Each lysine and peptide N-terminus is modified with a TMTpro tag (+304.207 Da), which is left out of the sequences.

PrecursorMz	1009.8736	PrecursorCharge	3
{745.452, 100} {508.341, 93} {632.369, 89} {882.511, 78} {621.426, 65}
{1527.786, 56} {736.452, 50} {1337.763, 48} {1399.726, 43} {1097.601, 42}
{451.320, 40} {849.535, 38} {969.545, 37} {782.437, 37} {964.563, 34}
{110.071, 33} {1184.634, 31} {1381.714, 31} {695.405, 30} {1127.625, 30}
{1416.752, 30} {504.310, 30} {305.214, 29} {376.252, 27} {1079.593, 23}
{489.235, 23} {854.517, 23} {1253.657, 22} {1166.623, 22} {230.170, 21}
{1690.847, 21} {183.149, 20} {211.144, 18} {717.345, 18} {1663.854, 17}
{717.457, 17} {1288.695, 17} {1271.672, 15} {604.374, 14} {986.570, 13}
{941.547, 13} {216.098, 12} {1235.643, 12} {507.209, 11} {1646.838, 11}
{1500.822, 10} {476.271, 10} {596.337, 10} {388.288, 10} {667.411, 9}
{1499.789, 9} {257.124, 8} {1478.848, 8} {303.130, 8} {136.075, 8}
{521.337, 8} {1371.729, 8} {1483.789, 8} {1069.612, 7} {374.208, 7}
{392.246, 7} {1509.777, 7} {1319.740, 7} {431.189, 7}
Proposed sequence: AQQIHSQSSQQYPLYDLDLGK (0.99)
Modifications: only the fixed ones; Elemental formula: C122[13C]14H213N31[15N]4O42; Precursor error: +1.0 ppm; Intensity explained: 85%; Bond coverage: 19 of 20; Protein match: Desmoplakin (Dsp, E9Q557); Protein positions: 847-867; Protein's organism: Mus musculus; Observed mass: 3026.599 Da; Order not fixed by the main ion series: P13-L14
Peak labels:
immonium H	110.071
immonium Y	136.075
internal PL-CO	183.149
internal PL	211.144
internal SQ	216.098
internal QQ	257.124
internal SQS	303.130
intact tag	305.214
internal YPL	374.208
b1	376.252
internal QSSQ	431.189
y1	451.320
b6-H2O++	476.271
internal PLYD	489.235
b2	504.310
internal YDLD	507.209
y2	508.341
a3	604.374
y3	621.426
b3	632.369
internal PLYDLD	717.345
a4	717.457
y4	736.452
b4	745.452
y5	849.535
a5	854.517
b5	882.511
a6	941.547
y6	964.563
b6	969.545
a7	1069.612
b7-H2O	1079.593
b7	1097.601
y7	1127.625
b8-H2O	1166.623
b8	1184.634
b9-H2O	1253.657
b9	1271.672
y9	1337.763
a10	1371.729
b10-H2O	1381.714
b10	1399.726
y10-NH3	1483.789
a11	1499.789
y10	1500.822
b11-H2O	1509.777
b11	1527.786
b12	1690.847

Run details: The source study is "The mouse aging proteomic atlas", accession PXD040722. Sample: Mus musculus. Sample conditions: strain: C57BL/6J; genotype: wild type; mixed in run: ages 6, 15, 24 and 30 months. Digestion was done with trypsin. Note that the instrument was Orbitrap Fusion Lumos.